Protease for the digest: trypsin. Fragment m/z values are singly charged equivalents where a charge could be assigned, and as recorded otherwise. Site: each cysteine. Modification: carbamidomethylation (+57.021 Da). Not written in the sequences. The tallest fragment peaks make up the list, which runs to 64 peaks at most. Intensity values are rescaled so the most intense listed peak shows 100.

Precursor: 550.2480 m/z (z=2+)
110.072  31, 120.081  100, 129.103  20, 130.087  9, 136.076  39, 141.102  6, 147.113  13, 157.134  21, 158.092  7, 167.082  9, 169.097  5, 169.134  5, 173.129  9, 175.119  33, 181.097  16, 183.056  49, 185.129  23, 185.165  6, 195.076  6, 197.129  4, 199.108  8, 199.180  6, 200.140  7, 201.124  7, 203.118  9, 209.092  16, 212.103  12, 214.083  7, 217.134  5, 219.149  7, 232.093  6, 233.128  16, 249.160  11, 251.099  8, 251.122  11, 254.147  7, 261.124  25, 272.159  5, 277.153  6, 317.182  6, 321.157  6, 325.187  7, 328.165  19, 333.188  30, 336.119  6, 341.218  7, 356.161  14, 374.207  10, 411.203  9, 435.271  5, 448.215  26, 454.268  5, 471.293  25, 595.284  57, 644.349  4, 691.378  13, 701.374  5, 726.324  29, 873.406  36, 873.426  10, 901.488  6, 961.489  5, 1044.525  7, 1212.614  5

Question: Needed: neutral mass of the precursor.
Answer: Using (m/z − 1.00728) × 2, the mass is 1098.481 Da.

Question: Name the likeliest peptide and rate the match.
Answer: EPFMFDSAR (99%)

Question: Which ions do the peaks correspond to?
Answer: imm F at 120.081, y1-NH3 at 158.092, y1 at 175.119, a2 at 199.108, b2-H2O at 209.092, y3 at 333.188, b3-H2O at 356.161, y4 at 448.215, y5 at 595.284, y6 at 726.324

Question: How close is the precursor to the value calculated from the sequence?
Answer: Against the calculated m/z of 550.2475, the error is +0.9 ppm.